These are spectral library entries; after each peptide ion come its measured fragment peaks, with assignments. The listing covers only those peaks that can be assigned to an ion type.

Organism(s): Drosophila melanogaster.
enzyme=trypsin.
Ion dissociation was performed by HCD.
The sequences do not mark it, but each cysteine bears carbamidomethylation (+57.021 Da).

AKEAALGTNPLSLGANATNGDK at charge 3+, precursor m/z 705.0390
[129.103, 0.584] (y1-H2O)
[147.114, 0.140] (y1)
[200.140, 0.104] (b2)
[280.167, 0.098] (int(PLS-H2O))
[298.177, 0.134] (int(PLS))
[433.204, 0.158] (y4)
[534.255, 0.170] (y5)
[584.343, 0.129] (b6)
[605.292, 0.197] (y6)
[719.336, 0.257] (y7)
[790.373, 0.254] (y8)
[838.444, 0.078] (b9-H2O)
[839.437, 0.092] (b9-NH3)
[847.395, 1.000] (y9)
[856.457, 0.386] (b9)
[960.477, 0.324] (y10)
[1047.513, 0.624] (y11)
[1135.613, 0.095] (b12-H2O)
Confidence in the match: very strong

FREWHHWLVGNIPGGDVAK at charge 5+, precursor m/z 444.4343
[102.056, 0.197] (Imm-E)
[110.072, 0.220] (Imm-H)
[120.082, 1.000] (Imm-F)
[129.103, 0.675] (y1-H2O)
[130.087, 0.269] (y1-NH3)
[144.081, 0.217] (b2-NH3++)
[147.113, 0.616] (y1)
[155.082, 0.133] (int(PG))
[159.092, 0.365] (Imm-W)
[172.072, 0.103] (int(GN))
[200.140, 0.146] (y2-H2O)
[201.124, 0.154] (y2-NH3)
[218.151, 0.234] (y2)
[317.219, 0.184] (y3)
[322.176, 0.203] (y7++)
[327.132, 0.288] (int(PGGD))
[426.198, 0.124] (int(PGGDV))
[540.254, 0.326] (b7++)
[546.290, 0.567] (y6)
[596.797, 0.422] (b8++)
[643.343, 0.613] (y7)
[646.337, 0.162] (b9++)
[674.840, 0.191] (b10++)
[731.862, 0.221] (b11++)
[756.361, 0.209] (b5)
[893.422, 0.117] (b6)
Confidence in the match: very strong

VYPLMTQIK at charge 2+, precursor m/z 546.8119
[101.072, 0.104] (Imm-Q)
[104.054, 0.052] (Imm-M)
[129.103, 0.298] (y1-H2O)
[130.087, 0.109] (y1-NH3)
[136.076, 1.000] (Imm-Y)
[147.114, 0.213] (y1)
[183.150, 0.478] (int(PL-CO))
[211.145, 0.332] (int(PL))
[235.145, 0.743] (a2)
[260.198, 0.065] (y2)
[263.140, 0.122] (b2)
[342.181, 0.137] (b3-H2O)
[361.155, 0.072] (int(MTQ))
[415.746, 0.369] (y7++)
[474.240, 0.062] (int(LMTQ))
[489.307, 0.170] (y4)
[571.293, 0.177] (int(PLMTQ))
[620.346, 0.638] (y5)
[684.377, 0.099] (int(PLMTQI))
[733.431, 0.445] (y6)
[830.484, 0.782] (y7)
Confidence in the match: very strong

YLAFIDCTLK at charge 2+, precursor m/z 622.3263
[120.082, 0.195] (Imm-F)
[129.103, 0.148] (y1-H2O)
[130.087, 0.045] (y1-NH3)
[136.076, 1.000] (Imm-Y)
[147.113, 0.146] (y1)
[157.134, 0.036] (int(LA-CO))
[185.129, 0.040] (int(LA))
[191.118, 0.039] (int(AF-CO))
[219.113, 0.049] (int(AF))
[249.161, 0.641] (a2)
[277.156, 0.327] (b2)
[361.245, 0.039] (y3)
[440.215, 0.035] (y7-NH3++)
[521.278, 0.123] (y4)
[636.307, 0.170] (y5)
[749.390, 0.149] (y6)
[896.462, 0.176] (y7)
[967.494, 0.425] (y8)
Confidence in the match: very strong

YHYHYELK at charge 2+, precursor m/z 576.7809
[110.072, 0.396] (Imm-H)
[129.103, 1.000] (y1-H2O)
[130.087, 0.384] (y1-NH3)
[136.076, 0.477] (Imm-Y)
[147.113, 0.557] (y1)
[260.198, 0.302] (y2)
[273.136, 0.308] (a2)
[301.131, 0.943] (b2)
[464.194, 0.192] (b3)
[552.305, 0.228] (y4)
[593.237, 0.138] (int(YHYE))
[601.251, 0.088] (b4)
[689.365, 0.141] (y5)
[852.429, 0.497] (y6)
[893.361, 0.188] (b6)
Confidence in the match: very strong